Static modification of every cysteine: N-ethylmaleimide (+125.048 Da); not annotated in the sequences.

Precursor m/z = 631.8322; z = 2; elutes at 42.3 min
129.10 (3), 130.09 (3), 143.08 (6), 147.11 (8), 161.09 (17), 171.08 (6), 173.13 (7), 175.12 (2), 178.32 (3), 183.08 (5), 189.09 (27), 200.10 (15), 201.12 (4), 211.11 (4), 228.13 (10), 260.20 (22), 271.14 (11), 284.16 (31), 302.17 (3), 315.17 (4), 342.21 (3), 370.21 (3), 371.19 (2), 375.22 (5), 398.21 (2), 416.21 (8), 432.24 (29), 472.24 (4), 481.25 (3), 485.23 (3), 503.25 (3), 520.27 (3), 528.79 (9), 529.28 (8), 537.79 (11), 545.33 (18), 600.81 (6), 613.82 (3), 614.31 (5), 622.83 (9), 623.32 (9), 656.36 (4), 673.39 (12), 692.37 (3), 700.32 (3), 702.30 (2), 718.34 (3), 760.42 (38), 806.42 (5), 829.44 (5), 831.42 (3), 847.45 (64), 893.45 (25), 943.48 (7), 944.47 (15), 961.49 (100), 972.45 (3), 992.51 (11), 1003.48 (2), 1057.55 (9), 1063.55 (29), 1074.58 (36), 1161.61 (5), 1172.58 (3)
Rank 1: TSLNSSQIGDLK 0.99
Modified residues: none
Formula: C52H91N15O21
Theoretical neutral mass: 1261.6514 Da
Precursor mass error: -1.2 ppm
Intensity explained: 79%
Cleavages seen: 11 of 11
Residues whose order the peaks leave open: none
Marked peaks: [(129.10, "y1-H2O"), (130.09, "y1-NH3"), (147.11, "y1"), (161.09, "a2"), (171.08, "b2-H2O"), (173.13, "int. SL-CO"), (189.09, "b2"), (201.12, "int. SL"), (228.13, "int. LN"), (260.20, "y2"), (284.16, "b3-H2O"), (302.17, "b3"), (315.17, "int. SLN"), (375.22, "y3"), (398.21, "b4-H2O"), (416.21, "b4"), (432.24, "y4"), (472.24, "y9-H2O++"), (481.25, "y9++"), (485.23, "b5-H2O"), (503.25, "b5"), (528.79, "y10-H2O++"), (529.28, "y10-NH3++"), (537.79, "y10++"), (545.33, "y5"), (622.83, "precursor-H2O++"), (623.32, "precursor-NH3++"), (656.36, "y6-NH3"), (673.39, "y6"), (700.32, "b7-H2O"), (718.34, "b7"), (760.42, "y7"), (829.44, "y8-H2O"), (831.42, "b8"), (847.45, "y8"), (943.48, "y9-H2O"), (944.47, "y9-NH3"), (961.49, "y9"), (1003.48, "b10"), (1057.55, "y10-NH3"), (1074.58, "y10"), (1161.61, "y11")]

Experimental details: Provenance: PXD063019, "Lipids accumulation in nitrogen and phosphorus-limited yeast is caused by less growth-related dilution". Organisms in this study: Yarrowia lipolytica and Rhodotorula toruloides. The enzyme used for digestion was trypsin. The fragmentation method was HCD.